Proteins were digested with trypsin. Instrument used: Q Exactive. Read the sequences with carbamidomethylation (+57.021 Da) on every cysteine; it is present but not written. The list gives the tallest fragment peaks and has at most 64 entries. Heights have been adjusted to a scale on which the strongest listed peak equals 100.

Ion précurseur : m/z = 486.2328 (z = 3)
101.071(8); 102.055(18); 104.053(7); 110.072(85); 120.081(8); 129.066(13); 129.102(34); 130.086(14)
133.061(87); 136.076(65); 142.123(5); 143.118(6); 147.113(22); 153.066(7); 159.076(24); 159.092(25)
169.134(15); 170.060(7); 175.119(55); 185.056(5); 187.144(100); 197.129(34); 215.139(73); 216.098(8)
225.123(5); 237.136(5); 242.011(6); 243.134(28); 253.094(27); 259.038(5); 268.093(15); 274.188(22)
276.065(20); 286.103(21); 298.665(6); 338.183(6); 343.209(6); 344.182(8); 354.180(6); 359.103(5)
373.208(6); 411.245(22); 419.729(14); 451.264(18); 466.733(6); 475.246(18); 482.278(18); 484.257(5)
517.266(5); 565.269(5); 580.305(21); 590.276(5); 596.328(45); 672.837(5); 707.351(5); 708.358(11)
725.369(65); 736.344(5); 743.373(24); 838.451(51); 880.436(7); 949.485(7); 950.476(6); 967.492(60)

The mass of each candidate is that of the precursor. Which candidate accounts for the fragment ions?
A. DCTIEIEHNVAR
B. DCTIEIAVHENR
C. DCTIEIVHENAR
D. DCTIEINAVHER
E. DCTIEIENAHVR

E, which is DCTIEIENAHVR.

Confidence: 99%
Identified fragments:
ion	m/z
E immonium	102.055
H immonium	110.072
y1	175.119
y2	274.188
b2	276.065
y5^2	298.665
internal TIE	344.182
y6-H2O^2	354.180
b3-H2O	359.103
y3	411.245
y7^2	419.729
y8-H2O^2	475.246
y4	482.278
y8^2	484.257
y5	596.328
y6-H2O	707.351
y6	725.369
y7	838.451
y8-H2O	949.485
y8-NH3	950.476
y8	967.492